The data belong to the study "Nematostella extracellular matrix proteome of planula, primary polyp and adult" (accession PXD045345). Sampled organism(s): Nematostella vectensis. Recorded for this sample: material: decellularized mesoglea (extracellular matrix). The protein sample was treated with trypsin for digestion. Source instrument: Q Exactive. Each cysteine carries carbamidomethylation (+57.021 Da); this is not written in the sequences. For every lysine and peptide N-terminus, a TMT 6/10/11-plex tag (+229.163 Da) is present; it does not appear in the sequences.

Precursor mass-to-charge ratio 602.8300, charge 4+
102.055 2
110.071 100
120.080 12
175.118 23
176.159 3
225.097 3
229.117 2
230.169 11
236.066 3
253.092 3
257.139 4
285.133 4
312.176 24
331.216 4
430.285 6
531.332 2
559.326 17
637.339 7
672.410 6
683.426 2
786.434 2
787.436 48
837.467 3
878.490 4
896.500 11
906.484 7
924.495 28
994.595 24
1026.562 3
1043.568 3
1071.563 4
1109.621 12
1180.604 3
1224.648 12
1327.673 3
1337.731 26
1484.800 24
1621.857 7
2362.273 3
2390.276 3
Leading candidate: TVELDHFLDDKPVEHR
Probability: 99%
Modified residues: only the fixed ones | Molecular formula: C102[13C]8H172N26[15N]2O32 | Explained intensity: 94% | Source protein: Gelsolin-like domain-containing protein (NEMVEDRAFT_v1g98719, A7RZ87) | Position in protein: 117-132 | Protein's organism: Nematostella vectensis | Stretches of unproven order: P12-E14
Marked peaks: E immonium at 102.055, H immonium at 110.071, F immonium at 120.080, y1 at 175.118, int DH-CO at 225.097, int VE at 229.117, cleaved tag at 230.169, int DH at 253.092, int HF-CO at 257.139, int HF at 285.133, y2 at 312.176, b1 at 331.216, b2 at 430.285, a3 at 531.332, b3 at 559.326, y5 at 637.339, b4 at 672.410, int KPVE at 683.426, b5 at 787.436, a6 at 896.500, b6-H2O at 906.484, b6 at 924.495, y6 at 994.595, a7 at 1043.568, b7 at 1071.563, y7 at 1109.621, y8 at 1224.648, y9 at 1337.731, y10 at 1484.800, y11 at 1621.857